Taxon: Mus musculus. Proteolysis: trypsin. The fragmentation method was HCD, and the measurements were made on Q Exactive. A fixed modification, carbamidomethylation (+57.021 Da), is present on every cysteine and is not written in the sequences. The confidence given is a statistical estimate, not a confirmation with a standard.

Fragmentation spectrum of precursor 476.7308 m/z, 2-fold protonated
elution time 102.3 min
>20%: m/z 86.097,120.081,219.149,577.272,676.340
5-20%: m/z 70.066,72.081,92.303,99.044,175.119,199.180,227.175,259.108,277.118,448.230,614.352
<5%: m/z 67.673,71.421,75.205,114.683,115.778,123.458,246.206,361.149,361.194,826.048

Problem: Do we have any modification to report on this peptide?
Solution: Yes. Modification entry: acetylation on the N-terminus.

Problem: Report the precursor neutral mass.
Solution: 951.447 Da, calculated as (m/z − 1.00728) × 2.

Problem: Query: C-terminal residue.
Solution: Arginine, R.

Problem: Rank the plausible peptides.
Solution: (ac)-SFVESWR (firm)

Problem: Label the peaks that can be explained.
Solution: 72.081 is imm V | 120.081 is imm F | 175.119 is y(1) | 259.108 is b(2)-H2O | 277.118 is b(2) | 361.194 is y(2) | 448.230 is y(3) | 577.272 is y(4) | 676.340 is y(5)

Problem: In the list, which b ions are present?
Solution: b2.

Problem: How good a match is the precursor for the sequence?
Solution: Expected m/z 476.7298; deviation +2.1 ppm.